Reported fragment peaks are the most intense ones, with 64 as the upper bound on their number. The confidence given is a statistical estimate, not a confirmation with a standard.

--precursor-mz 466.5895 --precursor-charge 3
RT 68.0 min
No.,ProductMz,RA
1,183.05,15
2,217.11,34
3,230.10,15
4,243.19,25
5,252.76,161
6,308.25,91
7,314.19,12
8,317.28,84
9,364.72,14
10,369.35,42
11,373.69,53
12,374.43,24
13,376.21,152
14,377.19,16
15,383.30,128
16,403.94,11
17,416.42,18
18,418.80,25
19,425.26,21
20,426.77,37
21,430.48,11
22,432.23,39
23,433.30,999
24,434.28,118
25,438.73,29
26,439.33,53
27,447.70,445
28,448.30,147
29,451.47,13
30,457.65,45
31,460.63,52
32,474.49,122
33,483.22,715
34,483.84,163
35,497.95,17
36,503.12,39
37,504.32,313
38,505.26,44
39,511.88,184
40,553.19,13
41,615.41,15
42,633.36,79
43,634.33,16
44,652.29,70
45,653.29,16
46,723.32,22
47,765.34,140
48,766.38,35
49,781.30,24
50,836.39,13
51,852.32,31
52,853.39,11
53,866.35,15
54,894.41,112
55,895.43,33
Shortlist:
* ASHQEVLEAGK[TMT6plex] - firm
Mods: a TMT 6/10/11-plex tag on K11
Formula: C57[13C]4H101N16[15N]O20
Theoretical neutral mass: 1396.7513 Da
Explained intensity: 79%
Backbone bonds with an ion: 6 of 10
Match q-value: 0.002
Protein's organism: Rattus norvegicus
Stretches of unproven order: A1-E5
Labelled peaks: 217.11 -> y2++, 252.76 -> y3++, 317.28 -> y4++, 373.69 -> y5++, 376.21 -> y1+, 377.19 -> y1+ iso1, 383.30 -> b7++, 433.30 -> y2+, 434.28 -> y2+ iso1, 438.73 -> b8-H2O++, 447.70 -> b8++, 474.49 -> b9-H2O++, 483.22 -> b9++, 504.32 -> y3+, 505.26 -> y3+ iso1, 511.88 -> b10++, 553.19 -> b5+, 633.36 -> y4+, 652.29 -> b6+, 653.29 -> b6+ iso1, 765.34 -> b7+, 766.38 -> b7+ iso1, 894.41 -> b8+, 895.43 -> b8+ iso1

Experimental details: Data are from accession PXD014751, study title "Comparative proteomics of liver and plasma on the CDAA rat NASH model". organism=Rattus norvegicus. The digesting enzyme was trypsin. Instrument: Orbitrap Fusion Lumos, CID. Low-resolution MS/MS; allow 0.5 m/z on fragment masses.